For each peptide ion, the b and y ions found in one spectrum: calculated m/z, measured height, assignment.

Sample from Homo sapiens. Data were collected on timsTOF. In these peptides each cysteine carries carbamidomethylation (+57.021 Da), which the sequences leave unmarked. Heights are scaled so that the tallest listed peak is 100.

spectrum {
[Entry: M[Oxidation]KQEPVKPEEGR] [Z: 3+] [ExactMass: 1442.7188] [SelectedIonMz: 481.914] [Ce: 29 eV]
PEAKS
232.140	2% (y2)
267.123	3% (b4^2+)
276.138	2% (b2)
294.143	4% (y5^2+)
315.649	3% (b5^2+)
358.190	5% (y6^2+)
361.183	11% (y3)
404.196	3% (b3)
456.251	6% (y8^2+)
477.758	2% (b8^2+)
490.226	17% (y4)
520.772	4% (y9^2+)
533.239	12% (b4)
584.801	6% (y10^2+)
587.278	100% (y5)
630.292	3% (b5)
635.311	2% (b11^2+)
648.849	5% (y11^2+)
715.373	16% (y6)
729.360	10% (b6)
814.442	2% (y7)
857.455	2% (b7)
911.495	6% (y8)
1040.537	2% (y9)
1168.596	1% (y10)
}

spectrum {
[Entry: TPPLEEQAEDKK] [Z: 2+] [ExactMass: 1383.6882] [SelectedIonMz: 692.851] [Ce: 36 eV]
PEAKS
390.235	88% (y3)
847.416	100% (y7)
866.425	41% (b8)
976.458	32% (y8)
995.468	44% (b9)
1089.542	68% (y9)
1110.495	42% (b10)
1186.595	33% (y10)
}

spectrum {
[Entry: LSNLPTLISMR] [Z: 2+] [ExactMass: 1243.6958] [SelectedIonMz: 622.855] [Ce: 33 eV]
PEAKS
315.166	19% (b3)
393.191	9% (y3)
428.250	23% (b4)
506.276	19% (y4)
525.303	10% (b5)
619.360	10% (y5)
626.351	8% (b6)
720.407	23% (y6)
739.435	9% (b7)
817.460	100% (y7)
930.544	8% (y8)
1044.587	17% (y9)
1070.591	5% (b10)
1131.619	4% (y10)
}

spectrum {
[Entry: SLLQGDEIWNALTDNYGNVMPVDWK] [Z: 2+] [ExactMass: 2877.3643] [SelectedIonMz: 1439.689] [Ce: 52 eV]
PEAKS
448.219	100% (y3)
644.340	59% (y5)
775.381	60% (y6)
856.441	62% (b8)
1441.732	56% (b13)
}

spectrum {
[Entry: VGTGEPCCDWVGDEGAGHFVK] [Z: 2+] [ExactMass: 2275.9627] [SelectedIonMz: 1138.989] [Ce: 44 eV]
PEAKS
393.250	52% (y3)
444.209	45% (b5)
530.309	100% (y4)
541.262	33% (b6)
587.330	51% (y5)
701.292	43% (b7)
715.389	58% (y7)
844.431	43% (y8)
861.323	28% (b8)
976.350	56% (b9)
1016.480	92% (y10)
1115.548	35% (y11)
1261.498	64% (b11)
1301.627	28% (y12)
1318.519	27% (b12)
1416.654	52% (y13)
}

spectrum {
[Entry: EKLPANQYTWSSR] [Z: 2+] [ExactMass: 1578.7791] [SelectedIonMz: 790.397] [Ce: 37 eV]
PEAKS
258.145	29% (b2)
349.183	52% (y3)
371.229	100% (b3)
539.319	23% (b5)
636.310	30% (y5)
653.362	69% (b6)
781.420	22% (b7)
799.373	45% (y6)
927.432	58% (y7)
944.484	42% (b8)
1041.475	63% (y8)
1045.531	43% (b9)
1112.512	36% (y9)
1209.565	49% (y10)
1405.675	38% (b12)
}

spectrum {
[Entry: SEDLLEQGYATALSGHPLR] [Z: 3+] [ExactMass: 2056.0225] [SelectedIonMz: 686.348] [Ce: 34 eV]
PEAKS
217.082	50% (b2)
288.203	20% (y2)
332.109	63% (b3)
385.256	16% (y3)
390.230	62% (y7^2+)
445.193	69% (b4)
476.272	50% (y9^2+)
511.791	34% (y10^2+)
522.315	32% (y4)
579.336	32% (y5)
593.322	14% (y11^2+)
621.833	80% (y12^2+)
666.368	29% (y6)
685.862	36% (y13^2+)
687.320	29% (b6)
750.384	100% (y14^2+)
779.452	48% (y7)
806.926	27% (y15^2+)
815.378	23% (b7)
850.489	14% (y8)
863.468	25% (y16^2+)
872.400	25% (b8)
885.421	26% (b17^2+)
920.981	21% (y17^2+)
951.537	29% (y9)
985.503	47% (y18^2+)
1022.574	27% (y10)
1185.637	14% (y11)
1242.659	19% (y12)
1370.718	12% (y13)
1499.760	33% (y14)
}

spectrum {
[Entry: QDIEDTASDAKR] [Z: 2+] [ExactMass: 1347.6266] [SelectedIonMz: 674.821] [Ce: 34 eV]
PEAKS
303.214	75% (y2)
357.177	43% (b3)
486.219	89% (b4)
576.310	68% (y5)
647.347	45% (y6)
748.395	100% (y7)
863.422	36% (y8)
992.464	43% (y9)
1174.522	36% (b11)
}

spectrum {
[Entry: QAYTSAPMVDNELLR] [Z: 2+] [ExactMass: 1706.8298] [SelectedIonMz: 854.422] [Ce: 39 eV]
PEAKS
288.203	76% (y2)
363.166	68% (b3)
464.214	48% (b4)
551.246	57% (b5)
622.283	80% (b6)
644.373	55% (y5)
719.336	38% (b7)
759.400	40% (y6)
858.468	14% (y7)
949.445	36% (b9)
989.508	57% (y8)
1086.561	100% (y9)
1157.598	65% (y10)
1178.515	28% (b11)
1244.630	62% (y11)
1345.678	48% (y12)
1508.741	27% (y13)
}

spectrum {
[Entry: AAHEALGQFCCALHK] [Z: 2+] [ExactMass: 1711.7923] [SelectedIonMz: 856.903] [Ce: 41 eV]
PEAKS
280.140	97% (b3)
284.172	100% (y2)
397.256	40% (y3)
409.183	80% (b4)
480.220	80% (b5)
593.304	32% (b6)
650.326	48% (b7)
778.384	41% (b8)
788.354	26% (y6)
925.453	44% (b9)
935.423	25% (y7)
1120.503	34% (y9)
1233.587	57% (y10)
1245.514	52% (b11)
1304.624	28% (y11)
1429.635	25% (b13)
1433.666	31% (y12)
}

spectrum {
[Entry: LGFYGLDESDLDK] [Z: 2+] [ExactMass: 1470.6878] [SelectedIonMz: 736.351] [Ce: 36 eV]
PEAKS
262.140	14% (y2)
318.181	43% (b3)
375.224	25% (y3)
481.245	12% (b4)
490.251	22% (y4)
538.266	25% (b5)
577.283	24% (y5)
651.350	35% (b6)
706.325	29% (y6)
766.377	9% (b7)
821.352	55% (y7)
895.420	13% (b8)
934.436	21% (y8)
991.458	100% (y9)
1154.521	44% (y10)
1301.590	21% (y11)
1325.590	6% (b12)
1358.611	18% (y12)
}

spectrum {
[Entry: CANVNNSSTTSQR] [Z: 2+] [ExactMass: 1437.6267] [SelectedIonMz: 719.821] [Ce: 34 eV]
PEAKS
232.075	54% (b2)
346.118	100% (b3)
390.210	43% (y3)
445.186	63% (b4)
491.257	49% (y4)
559.229	36% (b5)
592.305	50% (y5)
673.272	35% (b6)
679.337	38% (y6)
760.304	35% (b7)
766.369	67% (y7)
847.336	58% (b8)
880.412	25% (y8)
994.455	23% (y9)
1093.523	50% (y10)
1207.566	46% (y11)
}

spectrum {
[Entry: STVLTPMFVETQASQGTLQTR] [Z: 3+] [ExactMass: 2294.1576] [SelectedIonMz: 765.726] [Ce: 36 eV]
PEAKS
276.167	40% (y2)
288.155	52% (b3)
401.239	31% (b4)
404.225	71% (y3)
445.738	60% (y8^2+)
481.257	51% (y9^2+)
502.287	65% (b5)
517.309	48% (y4)
595.810	33% (y11^2+)
599.340	26% (b6)
618.357	17% (y5)
675.378	100% (y6)
783.400	84% (y14^2+)
803.437	45% (y7)
848.920	36% (y15^2+)
877.449	23% (b8)
890.469	75% (y8)
897.446	56% (y16^2+)
947.970	54% (y17^2+)
961.506	25% (y9)
1089.565	22% (y10)
1105.560	43% (b10)
1190.612	33% (y11)
1319.655	30% (y12)
1565.792	27% (y14)
}